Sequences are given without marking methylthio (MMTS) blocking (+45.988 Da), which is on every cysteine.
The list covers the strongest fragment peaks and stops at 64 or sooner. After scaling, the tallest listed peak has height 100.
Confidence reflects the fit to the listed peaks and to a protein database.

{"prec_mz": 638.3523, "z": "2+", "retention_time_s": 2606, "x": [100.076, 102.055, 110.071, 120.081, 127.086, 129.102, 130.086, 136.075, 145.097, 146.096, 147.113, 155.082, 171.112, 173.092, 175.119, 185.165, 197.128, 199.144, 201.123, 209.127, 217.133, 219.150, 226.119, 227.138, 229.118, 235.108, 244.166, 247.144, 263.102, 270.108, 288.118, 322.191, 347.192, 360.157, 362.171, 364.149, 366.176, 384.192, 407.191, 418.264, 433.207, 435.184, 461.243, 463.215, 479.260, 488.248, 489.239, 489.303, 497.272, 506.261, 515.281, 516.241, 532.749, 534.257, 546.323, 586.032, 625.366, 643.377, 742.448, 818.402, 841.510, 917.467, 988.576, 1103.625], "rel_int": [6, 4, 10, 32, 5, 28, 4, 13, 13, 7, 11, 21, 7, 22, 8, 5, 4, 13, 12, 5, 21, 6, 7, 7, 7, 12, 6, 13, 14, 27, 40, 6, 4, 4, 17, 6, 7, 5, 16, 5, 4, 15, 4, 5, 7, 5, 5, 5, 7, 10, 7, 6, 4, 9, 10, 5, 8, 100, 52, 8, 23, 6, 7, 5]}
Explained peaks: 120.081 [immonium F] | 129.102 [y1-H2O] | 130.086 [y1-NH3] | 145.097 [a2] | 147.113 [y1] | 155.082 [b2-H2O] | 173.092 [b2] | 197.128 [int VP] | 199.144 [int VV] | 219.150 [int FV-CO] | 226.119 [int PGA] | 235.108 [int DF-CO] | 247.144 [int FV] | 263.102 [int DF] | 270.108 [b3-H2O] | 288.118 [b3] | 322.191 [y7^2] | 362.171 [int DFV] | 364.149 [int TDF] | 407.191 [a4] | 418.264 [y4] | 435.184 [b4] | 463.215 [int TDFV] | 489.303 [y5] | 497.272 [int PGAGTL] | 506.261 [a5] | 516.241 [b5-H2O] | 534.257 [b5] | 546.323 [y6] | 625.366 [y7-H2O] | 643.377 [y7] | 742.448 [y8] | 841.510 [y9] | 988.576 [y10]
Possible peptides:
1. ATDFVVPGAGTLK - 99%
Modified residues: none
Chemical formula: C58H94N14O18
Explained intensity: 74%
Backbone bonds with an ion: 9 of 12
Protein's organism: Diaphorina citri
Measured neutral mass: 1274.690 Da
Order not fixed by the main ion series: A1-T2, G10-L12

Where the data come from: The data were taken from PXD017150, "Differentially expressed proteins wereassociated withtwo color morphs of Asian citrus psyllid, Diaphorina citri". The sample comes from Diaphorina citri. Protease for the digest: trypsin. Instrument of acquisition: Q Exactive.